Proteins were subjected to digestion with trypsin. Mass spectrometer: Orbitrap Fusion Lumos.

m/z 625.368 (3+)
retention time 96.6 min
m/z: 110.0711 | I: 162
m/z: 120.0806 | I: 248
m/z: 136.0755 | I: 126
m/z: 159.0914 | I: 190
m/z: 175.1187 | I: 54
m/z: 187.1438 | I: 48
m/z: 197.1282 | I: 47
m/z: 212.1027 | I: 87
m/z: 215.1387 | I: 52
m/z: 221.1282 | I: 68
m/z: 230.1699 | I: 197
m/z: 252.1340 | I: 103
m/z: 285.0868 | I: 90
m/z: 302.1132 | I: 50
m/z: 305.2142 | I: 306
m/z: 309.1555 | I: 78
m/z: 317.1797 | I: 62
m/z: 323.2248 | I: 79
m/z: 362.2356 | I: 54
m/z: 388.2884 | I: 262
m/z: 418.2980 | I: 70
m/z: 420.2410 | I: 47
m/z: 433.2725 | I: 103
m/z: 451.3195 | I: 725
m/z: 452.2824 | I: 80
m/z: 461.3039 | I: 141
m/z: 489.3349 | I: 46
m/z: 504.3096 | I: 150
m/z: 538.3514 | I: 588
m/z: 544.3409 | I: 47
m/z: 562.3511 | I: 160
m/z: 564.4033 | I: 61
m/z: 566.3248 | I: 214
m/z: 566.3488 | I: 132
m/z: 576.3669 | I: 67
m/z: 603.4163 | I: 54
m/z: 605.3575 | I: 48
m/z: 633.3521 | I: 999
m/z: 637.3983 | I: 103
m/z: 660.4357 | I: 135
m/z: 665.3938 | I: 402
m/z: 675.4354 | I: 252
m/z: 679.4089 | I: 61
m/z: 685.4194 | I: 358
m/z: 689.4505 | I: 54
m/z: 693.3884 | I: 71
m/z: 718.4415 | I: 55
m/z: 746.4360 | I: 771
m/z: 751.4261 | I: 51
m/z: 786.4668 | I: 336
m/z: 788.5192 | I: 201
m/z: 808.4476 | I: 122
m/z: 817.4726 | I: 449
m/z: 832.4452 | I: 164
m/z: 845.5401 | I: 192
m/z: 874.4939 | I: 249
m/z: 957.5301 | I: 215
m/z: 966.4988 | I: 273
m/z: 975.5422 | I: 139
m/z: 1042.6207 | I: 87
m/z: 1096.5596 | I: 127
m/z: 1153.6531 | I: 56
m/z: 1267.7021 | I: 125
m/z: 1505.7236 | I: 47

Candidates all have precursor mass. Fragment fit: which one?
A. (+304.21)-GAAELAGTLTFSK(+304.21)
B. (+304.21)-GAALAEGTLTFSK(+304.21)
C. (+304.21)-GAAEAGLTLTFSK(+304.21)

A ((+304.21)-GAAELAGTLTFSK(+304.21)).

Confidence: almost certain
Assigned peaks:
immonium F: 120.0806
TL-CO internal: 187.1438
TL-H2O internal: 197.1282
TL internal: 215.1387
whole tag: 305.2142
b1: 362.2356
b2: 433.2725
y1: 451.3195
b3: 504.3096
y2: 538.3514
a4: 605.3575
b4: 633.3521
y3: 685.4194
a5: 718.4415
b5: 746.4360
y4: 786.4668
b6: 817.4726
b7: 874.4939
b8-H2O: 957.5301
b8: 975.5422
Probably co-isolated: (+304.21)-FNVWDVGGQDK(+304.21) (3+, m/z 625.01): b2 566.3248, y2 566.3488, b3 665.3938, y4 751.4261, y5 808.4476, b5 966.4988